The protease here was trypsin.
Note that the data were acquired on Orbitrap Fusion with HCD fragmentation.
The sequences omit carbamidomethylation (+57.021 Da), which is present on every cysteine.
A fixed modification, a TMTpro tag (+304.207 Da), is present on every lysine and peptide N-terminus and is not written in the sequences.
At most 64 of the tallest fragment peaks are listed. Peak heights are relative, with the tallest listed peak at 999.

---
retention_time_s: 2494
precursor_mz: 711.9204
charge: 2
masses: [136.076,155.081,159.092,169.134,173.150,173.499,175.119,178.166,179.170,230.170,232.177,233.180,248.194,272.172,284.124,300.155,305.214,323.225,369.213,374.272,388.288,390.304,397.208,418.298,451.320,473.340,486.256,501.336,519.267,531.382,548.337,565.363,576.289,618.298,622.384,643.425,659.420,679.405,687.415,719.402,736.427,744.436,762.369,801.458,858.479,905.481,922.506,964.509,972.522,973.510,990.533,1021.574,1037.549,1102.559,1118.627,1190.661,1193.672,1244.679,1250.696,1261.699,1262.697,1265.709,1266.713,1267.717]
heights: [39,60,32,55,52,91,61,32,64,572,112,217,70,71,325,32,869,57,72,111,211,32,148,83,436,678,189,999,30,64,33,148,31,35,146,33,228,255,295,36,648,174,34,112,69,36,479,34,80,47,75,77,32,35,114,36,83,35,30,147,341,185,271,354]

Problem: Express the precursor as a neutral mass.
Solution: M = (m/z − 1.00728) × 2 = 1421.826 Da.

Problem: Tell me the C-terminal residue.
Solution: Lysine, written K.

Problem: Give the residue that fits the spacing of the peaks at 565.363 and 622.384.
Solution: Spacing 57.021 -> glycine (G), residue mass 57.021.

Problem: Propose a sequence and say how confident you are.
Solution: PVWGGGNK - very strong, 99%

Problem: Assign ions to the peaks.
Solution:
ion	m/z
b2	501.336
tag ion	305.214
a2	473.340
y5	736.427
y6	922.506
y1	451.320
b3	687.415
y4	679.405
a3	659.420
b4	744.436
y2	565.363
y3	622.384
b5	801.458
a1	374.272
b7	972.522
y7	1021.574
b6	858.479
y5-NH3	719.402
y6-NH3	905.481
y2-NH3	548.337
imm(W)	159.092

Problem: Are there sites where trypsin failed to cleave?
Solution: The peptide contains none.

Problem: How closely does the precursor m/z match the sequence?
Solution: Calc. m/z 711.9211, error -1.0 ppm.

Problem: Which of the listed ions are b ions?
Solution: b2, b3, b4, b5, b6 and b7.

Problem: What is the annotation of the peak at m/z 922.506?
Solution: The peak at m/z 922.506 is the ion y6, which here means the last 6 residues (WGGGNK), charge 1+.